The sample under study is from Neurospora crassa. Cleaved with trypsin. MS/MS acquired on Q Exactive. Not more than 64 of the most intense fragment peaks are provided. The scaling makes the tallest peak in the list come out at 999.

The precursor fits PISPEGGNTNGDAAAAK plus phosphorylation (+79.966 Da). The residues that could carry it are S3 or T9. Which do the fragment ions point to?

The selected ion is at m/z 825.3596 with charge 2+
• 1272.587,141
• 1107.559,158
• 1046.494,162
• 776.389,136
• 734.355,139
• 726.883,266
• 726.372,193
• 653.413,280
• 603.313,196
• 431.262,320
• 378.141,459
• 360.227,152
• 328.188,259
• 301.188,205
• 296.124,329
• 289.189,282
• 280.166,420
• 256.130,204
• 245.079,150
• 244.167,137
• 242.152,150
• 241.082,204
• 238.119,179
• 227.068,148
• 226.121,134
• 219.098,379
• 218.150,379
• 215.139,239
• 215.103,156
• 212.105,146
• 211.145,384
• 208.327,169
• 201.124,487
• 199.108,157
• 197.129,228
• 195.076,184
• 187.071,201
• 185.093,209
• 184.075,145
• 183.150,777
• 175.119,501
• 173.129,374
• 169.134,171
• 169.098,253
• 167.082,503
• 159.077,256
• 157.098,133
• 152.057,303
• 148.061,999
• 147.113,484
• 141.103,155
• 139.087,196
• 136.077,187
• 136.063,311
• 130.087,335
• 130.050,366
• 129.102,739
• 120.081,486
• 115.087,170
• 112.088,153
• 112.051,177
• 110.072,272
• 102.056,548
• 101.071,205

Agreement with b3 at 378.141, y12 at 1046.494 and y14 at 1272.587 is found for S3 but not for T9. The modification is on S3: PIS[+79.9663]PEGGNTNGDAAAAK.

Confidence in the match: 0.99
Ions assigned:
m/z 102.056: immonium E
m/z 129.102: y1-H2O
m/z 130.087: y1-NH3
m/z 147.113: y1
m/z 183.150: a2
m/z 201.124: y2-NH3
m/z 211.145: b2
m/z 218.150: y2
m/z 280.166: b3-H3PO4
m/z 289.189: y3
m/z 360.227: y4
m/z 378.141: b3
m/z 431.262: y5
m/z 603.313: y7
m/z 734.355: b8-H3PO4
m/z 776.389: precursor-H3PO4 2+
m/z 1046.494: y12
m/z 1272.587: y14